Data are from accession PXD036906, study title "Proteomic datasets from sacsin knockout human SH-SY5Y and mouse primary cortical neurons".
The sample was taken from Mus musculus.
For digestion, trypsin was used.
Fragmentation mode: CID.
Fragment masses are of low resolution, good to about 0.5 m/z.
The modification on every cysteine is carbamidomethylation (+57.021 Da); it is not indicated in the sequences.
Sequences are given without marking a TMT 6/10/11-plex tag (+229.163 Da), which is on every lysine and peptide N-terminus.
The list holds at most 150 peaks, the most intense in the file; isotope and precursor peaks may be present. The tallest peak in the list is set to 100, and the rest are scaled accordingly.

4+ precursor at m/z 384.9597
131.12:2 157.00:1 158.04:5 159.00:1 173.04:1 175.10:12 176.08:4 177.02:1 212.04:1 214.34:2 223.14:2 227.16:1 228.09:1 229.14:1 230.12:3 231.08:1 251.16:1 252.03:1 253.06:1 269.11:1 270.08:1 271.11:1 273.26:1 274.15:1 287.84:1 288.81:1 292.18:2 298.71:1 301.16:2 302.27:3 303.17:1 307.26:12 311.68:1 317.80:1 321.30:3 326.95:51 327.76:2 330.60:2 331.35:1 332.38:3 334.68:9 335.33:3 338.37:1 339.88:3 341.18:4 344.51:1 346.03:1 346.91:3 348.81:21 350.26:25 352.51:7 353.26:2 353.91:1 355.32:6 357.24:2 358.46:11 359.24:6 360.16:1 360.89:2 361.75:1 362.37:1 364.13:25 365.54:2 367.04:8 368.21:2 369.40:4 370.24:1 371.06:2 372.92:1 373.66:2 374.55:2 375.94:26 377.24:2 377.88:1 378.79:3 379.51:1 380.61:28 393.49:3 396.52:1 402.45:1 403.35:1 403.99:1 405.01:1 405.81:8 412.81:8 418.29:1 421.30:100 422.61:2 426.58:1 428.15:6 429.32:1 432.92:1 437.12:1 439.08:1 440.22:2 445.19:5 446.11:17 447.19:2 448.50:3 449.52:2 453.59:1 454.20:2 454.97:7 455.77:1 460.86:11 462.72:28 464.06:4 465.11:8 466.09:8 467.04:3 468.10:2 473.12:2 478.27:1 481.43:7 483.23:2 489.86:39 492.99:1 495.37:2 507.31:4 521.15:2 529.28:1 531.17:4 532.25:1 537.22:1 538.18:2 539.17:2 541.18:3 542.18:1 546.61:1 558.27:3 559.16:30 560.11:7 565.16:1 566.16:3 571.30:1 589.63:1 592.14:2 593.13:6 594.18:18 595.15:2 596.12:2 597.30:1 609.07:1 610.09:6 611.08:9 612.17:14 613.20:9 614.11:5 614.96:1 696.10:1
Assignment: ESLHNNPANRR
Confidence in the match: confident, 98%
Calculated monoisotopic mass: 1535.8120 Da | Error: -1.5 ppm | Cleavages seen: 7 of 10 | Protein: Voltage-dependent calcium channel gamma-3 subunit (Cacng3, Q9JJV5) | Protein's organism: Mus musculus | Order taken from the database: E1-S2, P7-A8, N9-R10
Assignments: 421.30: y7++; 326.95: y8+++; 489.86: y8++; 559.16: b3+; 462.72: b6++; 380.61: precursor-H2O++++; 364.13: y6++; 348.81: b4++; 446.11: b2+; 307.26: y5++; 175.10: y1+; 405.81: b5++; 560.11: b3+ iso1; 445.19: y3+; 447.19: b2+ iso1